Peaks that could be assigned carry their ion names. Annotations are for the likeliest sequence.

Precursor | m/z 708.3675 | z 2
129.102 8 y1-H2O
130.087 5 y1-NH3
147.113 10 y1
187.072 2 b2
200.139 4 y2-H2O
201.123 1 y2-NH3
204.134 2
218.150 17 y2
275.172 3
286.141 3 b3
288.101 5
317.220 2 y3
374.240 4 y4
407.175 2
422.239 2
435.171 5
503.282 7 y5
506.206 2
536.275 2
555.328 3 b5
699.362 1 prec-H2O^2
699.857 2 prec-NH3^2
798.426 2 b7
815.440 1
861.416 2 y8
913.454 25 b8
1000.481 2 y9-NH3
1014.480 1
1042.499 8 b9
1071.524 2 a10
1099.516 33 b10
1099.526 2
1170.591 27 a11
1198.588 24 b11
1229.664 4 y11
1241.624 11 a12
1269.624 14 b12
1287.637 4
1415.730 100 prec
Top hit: GEVIRGWDEGVAK
Match confidence: high
Not ruled out: none
Elemental formula: C62H98N18O20
Error: -0.0 ppm
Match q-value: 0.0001
Observed mass: 1414.720 Da

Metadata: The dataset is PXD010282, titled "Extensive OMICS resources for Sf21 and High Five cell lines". Species in the dataset: Spodoptera frugiperda and Trichoplusia ni. Peptides were generated by digestion with trypsin. Multiply charged fragments may be listed at their singly charged m/z, since the data were charge-deconvoluted.